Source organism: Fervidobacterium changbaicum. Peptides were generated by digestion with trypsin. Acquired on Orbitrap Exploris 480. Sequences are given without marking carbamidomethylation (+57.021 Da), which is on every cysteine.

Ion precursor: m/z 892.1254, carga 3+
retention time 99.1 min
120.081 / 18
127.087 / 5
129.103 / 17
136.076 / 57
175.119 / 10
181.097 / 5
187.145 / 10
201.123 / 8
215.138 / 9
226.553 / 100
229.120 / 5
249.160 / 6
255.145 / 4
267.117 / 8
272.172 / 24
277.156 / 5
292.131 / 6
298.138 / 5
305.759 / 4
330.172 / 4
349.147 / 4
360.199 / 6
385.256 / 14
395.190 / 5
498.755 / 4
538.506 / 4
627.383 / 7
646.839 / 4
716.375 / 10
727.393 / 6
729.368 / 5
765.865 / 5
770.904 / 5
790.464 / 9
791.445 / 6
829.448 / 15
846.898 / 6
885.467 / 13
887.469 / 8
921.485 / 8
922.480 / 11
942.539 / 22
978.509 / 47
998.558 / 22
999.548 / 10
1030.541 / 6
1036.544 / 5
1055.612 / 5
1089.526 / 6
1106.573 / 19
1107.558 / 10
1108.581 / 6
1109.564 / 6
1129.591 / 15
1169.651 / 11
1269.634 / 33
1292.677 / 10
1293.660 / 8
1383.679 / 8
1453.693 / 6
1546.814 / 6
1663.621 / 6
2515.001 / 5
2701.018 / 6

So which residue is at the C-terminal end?
Arginine, written R.

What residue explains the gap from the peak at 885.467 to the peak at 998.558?
A residue mass of 113.084, that of leucine or isoleucine (L/I), matches the observed gap of 113.091.

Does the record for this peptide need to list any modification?
The answer is no.

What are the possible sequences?
1. VGDKVEVTGIMYLYQGMYEILPR [high, 99%]

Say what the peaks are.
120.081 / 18 unassigned
127.087 / 5 unassigned
129.103 / 17 a2
136.076 / 57 immonium Y
175.119 / 10 y1
181.097 / 5 unassigned
187.145 / 10 unassigned
201.123 / 8 VT internal
215.138 / 9 unassigned
226.553 / 100 unassigned
229.120 / 5 VE internal
249.160 / 6 YL-CO internal
255.145 / 4 y2-NH3
267.117 / 8 unassigned
272.172 / 24 y2
277.156 / 5 YL internal
292.131 / 6 YQ internal
298.138 / 5 unassigned
305.759 / 4 unassigned
330.172 / 4 unassigned
349.147 / 4 unassigned
360.199 / 6 unassigned
385.256 / 14 y3
395.190 / 5 unassigned
498.755 / 4 unassigned
538.506 / 4 unassigned
627.383 / 7 y5
646.839 / 4 b12²⁺
716.375 / 10 unassigned
727.393 / 6 b7
729.368 / 5 unassigned
765.865 / 5 unassigned
770.904 / 5 unassigned
790.464 / 9 unassigned
791.445 / 6 unassigned
829.448 / 15 unassigned
846.898 / 6 unassigned
885.467 / 13 b9
887.469 / 8 unassigned
921.485 / 8 y7
922.480 / 11 unassigned
942.539 / 22 unassigned
978.509 / 47 y8
998.558 / 22 b10
999.548 / 10 unassigned
1030.541 / 6 unassigned
1036.544 / 5 unassigned
1055.612 / 5 unassigned
1089.526 / 6 y9-NH3
1106.573 / 19 y9
1107.558 / 10 unassigned
1108.581 / 6 unassigned
1109.564 / 6 unassigned
1129.591 / 15 b11
1169.651 / 11 unassigned
1269.634 / 33 y10
1292.677 / 10 b12
1293.660 / 8 unassigned
1383.679 / 8 unassigned
1453.693 / 6 unassigned
1546.814 / 6 unassigned
1663.621 / 6 unassigned
2515.001 / 5 unassigned
2701.018 / 6 unassigned